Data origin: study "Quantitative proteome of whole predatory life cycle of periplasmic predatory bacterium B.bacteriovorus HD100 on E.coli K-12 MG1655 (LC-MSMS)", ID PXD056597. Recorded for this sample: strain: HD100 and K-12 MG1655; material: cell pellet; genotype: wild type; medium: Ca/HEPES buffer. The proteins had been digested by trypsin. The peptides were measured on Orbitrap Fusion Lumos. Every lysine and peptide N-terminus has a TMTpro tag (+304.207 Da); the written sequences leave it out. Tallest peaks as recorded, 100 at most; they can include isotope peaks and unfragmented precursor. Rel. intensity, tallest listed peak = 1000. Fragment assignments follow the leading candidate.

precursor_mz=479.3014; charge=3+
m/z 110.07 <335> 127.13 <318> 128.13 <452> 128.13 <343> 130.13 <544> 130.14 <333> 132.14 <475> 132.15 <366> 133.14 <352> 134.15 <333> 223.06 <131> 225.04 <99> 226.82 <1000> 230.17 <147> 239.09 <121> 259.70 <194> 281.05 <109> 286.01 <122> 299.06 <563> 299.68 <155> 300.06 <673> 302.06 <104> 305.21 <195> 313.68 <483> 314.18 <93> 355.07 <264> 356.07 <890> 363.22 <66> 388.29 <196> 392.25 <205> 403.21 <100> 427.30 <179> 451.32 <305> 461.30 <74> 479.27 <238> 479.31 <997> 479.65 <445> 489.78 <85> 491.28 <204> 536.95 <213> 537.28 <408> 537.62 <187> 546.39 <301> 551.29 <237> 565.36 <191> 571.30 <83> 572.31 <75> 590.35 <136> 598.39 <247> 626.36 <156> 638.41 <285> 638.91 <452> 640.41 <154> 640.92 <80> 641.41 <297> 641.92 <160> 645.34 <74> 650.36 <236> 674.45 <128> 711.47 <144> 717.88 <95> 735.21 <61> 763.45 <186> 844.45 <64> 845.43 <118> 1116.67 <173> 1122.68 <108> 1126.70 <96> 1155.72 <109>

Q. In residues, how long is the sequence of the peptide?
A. Number of residues: 7.

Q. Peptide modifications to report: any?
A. Negative.

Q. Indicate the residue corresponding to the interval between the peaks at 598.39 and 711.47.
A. That is a gap of 113.08, so it matches leucine or isoleucine (L/I) (residue mass 113.08).

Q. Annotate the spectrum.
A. 110.07 -> imm H; 127.13 -> reporter ion; 128.13 -> reporter ion; 128.13 -> reporter ion; 130.13 -> reporter ion; 130.14 -> reporter ion; 132.14 -> reporter ion; 132.15 -> reporter ion; 133.14 -> reporter ion; 134.15 -> reporter ion; 305.21 -> tag ion; 313.68 -> b(3)²⁺; 314.18 -> b(3)²⁺ isotope; 363.22 -> b(4)²⁺; 392.25 -> b(1); 451.32 -> y(1); 461.30 -> a(2); 598.39 -> y(2); 626.36 -> b(3); 711.47 -> y(3)

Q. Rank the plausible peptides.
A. SPHVIFK
Certainty: 95%
Next best: nothing close

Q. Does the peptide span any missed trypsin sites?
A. No missed sites.